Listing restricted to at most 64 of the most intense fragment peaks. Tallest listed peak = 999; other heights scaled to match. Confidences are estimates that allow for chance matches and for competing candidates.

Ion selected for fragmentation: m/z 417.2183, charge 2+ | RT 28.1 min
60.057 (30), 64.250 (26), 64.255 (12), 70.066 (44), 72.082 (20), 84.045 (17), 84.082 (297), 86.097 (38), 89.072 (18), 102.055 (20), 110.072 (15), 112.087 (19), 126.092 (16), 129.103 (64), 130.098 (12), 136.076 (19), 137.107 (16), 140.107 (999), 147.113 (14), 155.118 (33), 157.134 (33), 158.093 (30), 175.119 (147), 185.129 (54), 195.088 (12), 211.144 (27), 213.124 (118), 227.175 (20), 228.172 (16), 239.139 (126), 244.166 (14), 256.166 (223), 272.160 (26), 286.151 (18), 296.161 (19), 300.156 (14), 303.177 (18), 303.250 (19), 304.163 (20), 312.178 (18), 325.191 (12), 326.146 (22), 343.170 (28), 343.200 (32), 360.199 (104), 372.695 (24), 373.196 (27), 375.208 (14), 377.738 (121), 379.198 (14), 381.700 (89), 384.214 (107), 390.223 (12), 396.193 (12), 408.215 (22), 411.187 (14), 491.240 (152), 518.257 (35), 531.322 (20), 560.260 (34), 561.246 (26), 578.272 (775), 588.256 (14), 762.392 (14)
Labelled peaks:
- y1, 175.119
- y2, 303.177
- y3, 360.199
- y4, 491.240
- y5, 578.272
- y6, 762.392
- y6++, 381.700
- b2, 256.166
- b3, 343.200
- y1-NH3, 158.093
- y2-NH3, 286.151
- y3-NH3, 343.170
- y5-H2O, 560.260
- y5-NH3, 561.246
- y6-H2O++, 372.695
- b2-NH3, 239.139
- a2, 228.172
- p-H2O++, 408.215
- int(K(prop)S-CO), 244.166
- int(K(prop)S), 272.160
- imm Q-NH3, 84.045
- imm R-NH3, 112.087
Candidates, best first:
1. AK(prop)SMGQR - 90%
Precursor error: -0.6 ppm; Intensity explained: 44%; Protein match: Trifunctional enzyme subunit beta, mitochondrial (HADHB, P55084); Protein positions: 189-195; Protein's organism: Homo sapiens; Observed mass: 832.422 Da; Order not shown by the fragments: none

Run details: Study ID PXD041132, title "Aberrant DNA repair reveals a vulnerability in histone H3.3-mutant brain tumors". The sample was taken from Homo sapiens. Experimental condition: strain: U2OS; material: cells (histone gel bands from total extract). Digestion protease: trypsin. For these measurements the instrument was Q Exactive HF and fragmentation was done by HCD.